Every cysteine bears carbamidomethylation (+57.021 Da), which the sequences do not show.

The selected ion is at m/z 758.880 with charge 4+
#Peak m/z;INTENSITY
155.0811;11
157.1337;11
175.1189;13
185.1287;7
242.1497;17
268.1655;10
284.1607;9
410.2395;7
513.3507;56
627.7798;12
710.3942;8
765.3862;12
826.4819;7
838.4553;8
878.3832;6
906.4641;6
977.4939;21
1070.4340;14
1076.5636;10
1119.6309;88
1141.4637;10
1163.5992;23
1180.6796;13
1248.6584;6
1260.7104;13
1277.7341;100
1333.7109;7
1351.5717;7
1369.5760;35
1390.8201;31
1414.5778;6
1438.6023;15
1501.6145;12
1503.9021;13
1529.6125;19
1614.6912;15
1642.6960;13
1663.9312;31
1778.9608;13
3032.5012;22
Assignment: DGSASGTTLLEALDCILPPTRPTDKPLR + a calcium ion in place of two protons (+37.947 Da) (site open)
Estimated confidence: about even
Observed mass: 3031.491 Da
Annotation: 157.1337 -> AL-CO internal, 175.1189 -> y_1, 185.1287 -> AL internal, 513.3507 -> y_4, 826.4819 -> y_7, 1070.4340 -> b_11, 1141.4637 -> b_12, 1180.6796 -> y_10, 1260.7104 -> y_11-NH3, 1277.7341 -> y_11, 1351.5717 -> b_14-H2O, 1369.5760 -> b_14, 1390.8201 -> y_12, 1501.6145 -> a_15, 1503.9021 -> y_13, 1529.6125 -> b_15, 1614.6912 -> a_16, 1642.6960 -> b_16, 1663.9312 -> y_14, 1778.9608 -> y_15, 3032.5012 -> prec

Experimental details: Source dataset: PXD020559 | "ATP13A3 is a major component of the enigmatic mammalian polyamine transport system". organism=Cricetulus griseus. The protease used was trypsin. Acquired on Q Exactive HF. Note that fragments of known charge are reported as if singly charged.